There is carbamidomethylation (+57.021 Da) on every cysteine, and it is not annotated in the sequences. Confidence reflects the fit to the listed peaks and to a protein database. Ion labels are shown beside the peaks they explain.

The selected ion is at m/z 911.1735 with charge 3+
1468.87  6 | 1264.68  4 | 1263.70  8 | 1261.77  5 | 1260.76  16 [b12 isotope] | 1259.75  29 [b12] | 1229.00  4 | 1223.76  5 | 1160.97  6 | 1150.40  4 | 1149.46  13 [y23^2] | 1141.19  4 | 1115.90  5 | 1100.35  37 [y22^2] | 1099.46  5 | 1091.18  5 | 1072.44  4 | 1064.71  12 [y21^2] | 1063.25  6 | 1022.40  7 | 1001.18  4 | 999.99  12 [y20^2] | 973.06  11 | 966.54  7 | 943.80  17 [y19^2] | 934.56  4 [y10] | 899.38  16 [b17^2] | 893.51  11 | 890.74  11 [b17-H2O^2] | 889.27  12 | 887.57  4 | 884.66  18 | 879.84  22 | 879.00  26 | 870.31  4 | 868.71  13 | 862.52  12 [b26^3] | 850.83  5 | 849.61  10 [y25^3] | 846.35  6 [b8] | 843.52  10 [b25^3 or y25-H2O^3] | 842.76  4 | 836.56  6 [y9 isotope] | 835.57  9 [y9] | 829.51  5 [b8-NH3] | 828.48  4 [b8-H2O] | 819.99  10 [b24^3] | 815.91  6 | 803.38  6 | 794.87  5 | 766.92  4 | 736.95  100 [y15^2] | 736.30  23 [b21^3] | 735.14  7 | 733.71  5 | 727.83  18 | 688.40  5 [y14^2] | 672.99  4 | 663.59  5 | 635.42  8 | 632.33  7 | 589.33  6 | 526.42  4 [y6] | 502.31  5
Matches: {"ANTFVAELKGLDPARVN(+0.98)VPVIGGHAGK": "strong"}
Theoretical neutral mass: 2730.4817 Da; Error: +6.2 ppm; Share of listed intensity explained: 55%; Backbone bonds with an ion: 13 of 26; From protein: Malate dehydrogenase, mitochondrial (Mdh2, P08249); Organism: Mus musculus; Neutral mass: 2730.499 Da

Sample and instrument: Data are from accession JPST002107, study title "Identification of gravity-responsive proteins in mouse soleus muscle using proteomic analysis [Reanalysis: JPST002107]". The material is from Mus musculus. The proteins had been digested by trypsin. Fragment spectra were generated by CID and measured on LTQ Orbitrap Elite. Low-resolution MS/MS; allow 0.5 m/z on fragment masses.